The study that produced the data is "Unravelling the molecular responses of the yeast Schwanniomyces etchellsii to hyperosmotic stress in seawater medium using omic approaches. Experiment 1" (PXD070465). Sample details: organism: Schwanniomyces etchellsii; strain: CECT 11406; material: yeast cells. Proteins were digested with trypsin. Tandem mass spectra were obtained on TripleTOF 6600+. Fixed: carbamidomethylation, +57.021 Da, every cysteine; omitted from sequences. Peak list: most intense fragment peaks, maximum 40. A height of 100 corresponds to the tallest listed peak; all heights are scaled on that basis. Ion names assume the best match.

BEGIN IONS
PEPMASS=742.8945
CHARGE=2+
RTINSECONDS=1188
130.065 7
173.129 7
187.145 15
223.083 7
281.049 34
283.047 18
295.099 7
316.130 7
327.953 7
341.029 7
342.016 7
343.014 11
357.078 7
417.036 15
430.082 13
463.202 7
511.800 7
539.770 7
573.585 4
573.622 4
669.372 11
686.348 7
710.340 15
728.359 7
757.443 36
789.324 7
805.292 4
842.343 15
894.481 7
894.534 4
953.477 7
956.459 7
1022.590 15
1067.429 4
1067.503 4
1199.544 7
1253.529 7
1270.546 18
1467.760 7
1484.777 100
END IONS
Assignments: 757.443 [y6], 894.481 [y7], 1022.590 [y8], 511.800 [y8++], 316.130 [b2], 463.202 [b3], 728.359 [b5], 953.477 [b7], 710.340 [b5-H2O]
Candidates, best first:
* WEFKHPQPFLR (confidence 0.99)
Modified residues: none; Elemental formula: C73H101N19O15; Error: +1.3 ppm; Intensity explained: 22%; Bonds covered: 5 of 10; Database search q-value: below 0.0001; Observed mass: 1483.774 Da